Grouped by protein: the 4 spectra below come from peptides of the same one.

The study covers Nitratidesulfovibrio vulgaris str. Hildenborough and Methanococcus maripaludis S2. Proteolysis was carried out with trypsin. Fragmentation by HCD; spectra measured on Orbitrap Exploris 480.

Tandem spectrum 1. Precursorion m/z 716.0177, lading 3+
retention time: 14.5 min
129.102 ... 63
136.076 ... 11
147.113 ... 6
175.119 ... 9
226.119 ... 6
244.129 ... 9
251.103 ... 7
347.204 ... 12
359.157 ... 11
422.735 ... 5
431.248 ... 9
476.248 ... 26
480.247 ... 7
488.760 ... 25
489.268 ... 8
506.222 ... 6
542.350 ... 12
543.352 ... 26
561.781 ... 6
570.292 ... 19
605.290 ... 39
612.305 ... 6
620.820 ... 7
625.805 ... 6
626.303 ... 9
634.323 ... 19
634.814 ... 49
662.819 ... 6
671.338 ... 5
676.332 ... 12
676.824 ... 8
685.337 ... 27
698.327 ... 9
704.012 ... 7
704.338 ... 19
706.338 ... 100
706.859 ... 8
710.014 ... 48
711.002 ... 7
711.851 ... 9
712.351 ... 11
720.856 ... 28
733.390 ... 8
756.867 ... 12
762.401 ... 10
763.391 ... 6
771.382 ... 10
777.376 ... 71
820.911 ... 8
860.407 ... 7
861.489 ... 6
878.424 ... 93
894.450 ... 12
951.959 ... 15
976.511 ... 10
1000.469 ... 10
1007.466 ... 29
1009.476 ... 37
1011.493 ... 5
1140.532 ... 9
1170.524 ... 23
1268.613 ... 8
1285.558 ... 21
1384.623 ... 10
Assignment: KDDFKKVDYETATEETAR [near certain, 99%]
Peak annotations: {"immonium Y": 136.076, "y1": 175.119, "b2-H2O": 226.119, "b2": 244.129, "y3": 347.204, "b3": 359.157, "b7-NH3^2": 422.735, "b7^2": 431.248, "y4": 476.248, "b8-NH3^2": 480.247, "b8^2": 488.760, "b4": 506.222, "b9-NH3^2": 561.781, "b9^2": 570.292, "y5": 605.290, "b10-H2O^2": 625.805, "b10-NH3^2": 626.303, "b5": 634.323, "b10^2": 634.814, "b11-H2O^2": 676.332, "b11-NH3^2": 676.824, "b11^2": 685.337, "y6": 706.338, "parent-H2O^3": 710.014, "b12-H2O^2": 711.851, "b12-H2O^2 13C": 712.351, "b12^2": 720.856, "y13^2": 756.867, "b13^2": 771.382, "y7": 777.376, "y14^2": 820.911, "y8-H2O": 860.407, "b7": 861.489, "y8": 878.424, "y15^2": 894.450, "y16^2": 951.959, "b8": 976.511, "y17-H2O^2": 1000.469, "y9": 1007.466, "y17^2": 1009.476, "y10": 1170.524, "b10": 1268.613, "y11": 1285.558, "y12": 1384.623}

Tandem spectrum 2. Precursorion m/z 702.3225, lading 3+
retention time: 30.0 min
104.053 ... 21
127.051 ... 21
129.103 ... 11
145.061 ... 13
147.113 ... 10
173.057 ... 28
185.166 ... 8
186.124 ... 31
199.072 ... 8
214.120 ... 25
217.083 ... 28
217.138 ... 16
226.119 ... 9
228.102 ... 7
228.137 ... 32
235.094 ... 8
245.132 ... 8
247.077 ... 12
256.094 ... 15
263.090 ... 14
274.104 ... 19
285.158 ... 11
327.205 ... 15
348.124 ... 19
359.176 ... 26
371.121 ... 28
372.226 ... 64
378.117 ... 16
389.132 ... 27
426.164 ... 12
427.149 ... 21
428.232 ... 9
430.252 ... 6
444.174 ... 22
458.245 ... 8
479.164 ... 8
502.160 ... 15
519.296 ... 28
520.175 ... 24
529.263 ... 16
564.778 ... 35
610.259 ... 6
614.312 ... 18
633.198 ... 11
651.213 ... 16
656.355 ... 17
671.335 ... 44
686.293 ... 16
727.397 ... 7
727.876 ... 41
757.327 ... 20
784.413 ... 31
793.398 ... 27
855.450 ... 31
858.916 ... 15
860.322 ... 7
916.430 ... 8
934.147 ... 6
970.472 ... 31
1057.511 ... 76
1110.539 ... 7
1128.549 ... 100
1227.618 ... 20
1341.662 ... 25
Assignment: GDTDMMINVASDAGAHFPQK [near certain, 99%]
Peak annotations: {"immonium M": 104.053, "y1-H2O": 129.103, "a2": 145.061, "y1": 147.113, "b2": 173.057, "internal-NV-CO": 186.124, "internal-DT-H2O": 199.072, "internal-NV": 214.120, "internal-DT": 217.083, "internal-MI-CO": 217.138, "internal-PQ": 226.119, "internal-IN": 228.137, "internal-MM-CO": 235.094, "internal-MI": 245.132, "internal-DM": 247.077, "b3-H2O": 256.094, "internal-MM": 263.090, "b3": 274.104, "internal-NVA": 285.158, "internal-INV": 327.205, "internal-TDM": 348.124, "internal-MIN": 359.176, "b4-H2O": 371.121, "y3": 372.226, "internal-DMM": 378.117, "b4": 389.132, "y8^2": 428.232, "internal-MINV": 458.245, "internal-TDMM": 479.164, "b5-H2O": 502.160, "y4": 519.296, "b5": 520.175, "y10^2": 529.263, "y11^2": 564.778, "y12^2": 614.312, "b6-H2O": 633.198, "b6": 651.213, "y5": 656.355, "y13^2": 671.335, "y6": 727.397, "y14^2": 727.876, "y7": 784.413, "y15^2": 793.398, "y8": 855.450, "y16^2": 858.916, "y17^2": 916.430, "y9": 970.472, "y10": 1057.511, "y11-H2O": 1110.539, "y11": 1128.549, "y12": 1227.618, "y13": 1341.662}

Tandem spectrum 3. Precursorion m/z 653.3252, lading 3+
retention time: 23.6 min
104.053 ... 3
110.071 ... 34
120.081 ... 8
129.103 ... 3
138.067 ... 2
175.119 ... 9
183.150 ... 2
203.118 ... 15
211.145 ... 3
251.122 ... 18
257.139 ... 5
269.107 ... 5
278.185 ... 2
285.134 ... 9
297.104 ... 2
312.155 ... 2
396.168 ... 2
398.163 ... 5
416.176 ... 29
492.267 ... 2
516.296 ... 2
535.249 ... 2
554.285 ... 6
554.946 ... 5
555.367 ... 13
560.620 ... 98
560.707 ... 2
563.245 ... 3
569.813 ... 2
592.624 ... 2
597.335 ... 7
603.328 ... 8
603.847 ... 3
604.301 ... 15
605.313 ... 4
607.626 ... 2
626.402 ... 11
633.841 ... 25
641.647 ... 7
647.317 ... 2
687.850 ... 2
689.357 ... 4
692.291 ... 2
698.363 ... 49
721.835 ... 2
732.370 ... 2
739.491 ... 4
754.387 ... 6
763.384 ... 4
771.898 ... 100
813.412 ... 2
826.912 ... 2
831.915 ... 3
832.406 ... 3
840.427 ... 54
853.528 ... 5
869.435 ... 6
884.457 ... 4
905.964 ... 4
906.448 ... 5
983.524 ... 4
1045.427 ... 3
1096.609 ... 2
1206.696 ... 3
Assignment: FMHFEGAIRHESPLMR [near certain, 99%]
Peak annotations: {"immonium M": 104.053, "immonium H": 110.071, "immonium F": 120.081, "y1": 175.119, "internal-PL-CO": 183.150, "internal-PL": 211.145, "a2": 251.122, "internal-HF-CO": 257.139, "internal-MH": 269.107, "internal-HF": 285.134, "b3-H2O": 398.163, "b3": 416.176, "y4": 516.296, "a4": 535.249, "y14^3": 560.620, "b4": 563.245, "y9^2": 569.813, "y5": 603.328, "y15^3": 604.301, "y11^2": 633.841, "parent-H2O^3": 647.317, "y12-H2O^2": 689.357, "b5": 692.291, "y12^2": 698.363, "b12^2": 721.835, "y6": 732.370, "y13-NH3^2": 763.384, "y13^2": 771.898, "b14^2": 826.912, "y14-NH3^2": 831.915, "y14^2": 840.427, "y7": 869.435}

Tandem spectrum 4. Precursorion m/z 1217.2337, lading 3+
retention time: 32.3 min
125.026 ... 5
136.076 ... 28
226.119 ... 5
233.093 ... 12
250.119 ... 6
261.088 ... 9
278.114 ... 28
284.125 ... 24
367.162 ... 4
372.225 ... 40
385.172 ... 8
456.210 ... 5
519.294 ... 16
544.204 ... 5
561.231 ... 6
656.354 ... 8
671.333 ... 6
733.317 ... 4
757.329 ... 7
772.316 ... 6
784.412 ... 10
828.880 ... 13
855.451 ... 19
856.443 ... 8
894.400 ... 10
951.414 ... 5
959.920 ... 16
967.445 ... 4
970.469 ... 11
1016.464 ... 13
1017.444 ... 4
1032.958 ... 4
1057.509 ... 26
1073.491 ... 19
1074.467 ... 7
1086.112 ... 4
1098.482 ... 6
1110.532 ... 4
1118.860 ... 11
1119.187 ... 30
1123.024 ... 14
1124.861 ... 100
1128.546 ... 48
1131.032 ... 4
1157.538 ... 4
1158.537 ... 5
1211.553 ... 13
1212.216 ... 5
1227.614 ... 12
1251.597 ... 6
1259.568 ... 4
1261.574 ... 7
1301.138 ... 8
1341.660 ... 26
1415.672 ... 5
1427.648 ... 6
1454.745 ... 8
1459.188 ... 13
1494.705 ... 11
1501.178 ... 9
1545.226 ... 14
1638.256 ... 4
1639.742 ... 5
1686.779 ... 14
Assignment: YNPGETASNDVLQRGDTDMMINVASDAGAHFPQK [near certain, 99%]
Peak annotations: {"immonium Y": 136.076, "internal-PQ": 226.119, "a2": 250.119, "b2-NH3": 261.088, "b2": 278.114, "internal-PGE": 284.125, "y3": 372.225, "internal-PGET": 385.172, "internal-PGETA": 456.210, "y4": 519.294, "b5-NH3": 544.204, "b5": 561.231, "y5": 656.354, "y13^2": 671.333, "b7": 733.317, "y7": 784.412, "y8": 855.451, "y9": 970.469, "b19^2": 1032.958, "y10": 1057.509, "b20^2": 1098.482, "y11-H2O": 1110.532, "y32^3": 1124.861, "y11": 1128.546, "y21^2": 1131.032, "parent-NH3^3": 1211.553, "y12": 1227.614, "y23^2": 1251.597, "b12": 1261.574, "y24^2": 1301.138, "y13": 1341.660, "y26^2": 1415.672, "y14": 1454.745, "y27^2": 1459.188, "y28^2": 1494.705, "y29^2": 1545.226, "y31^2": 1638.256, "b31^2": 1639.742, "y32^2": 1686.779}

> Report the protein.
Tungsten-containing formylmethanofuran dehydrogenase 2 subunit B (fwdB, Q6LWL8, Methanococcus maripaludis).

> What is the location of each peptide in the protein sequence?
FMHFEGAIRHESPLMR (42-57), KDDFKKVDYETATEETAR (61-78), YNPGETASNDVLQRGDTDMMINVASDAGAHFPQK (322-355), GDTDMMINVASDAGAHFPQK (336-355).

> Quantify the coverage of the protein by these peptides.
In residues: 68 of 434, or 16%.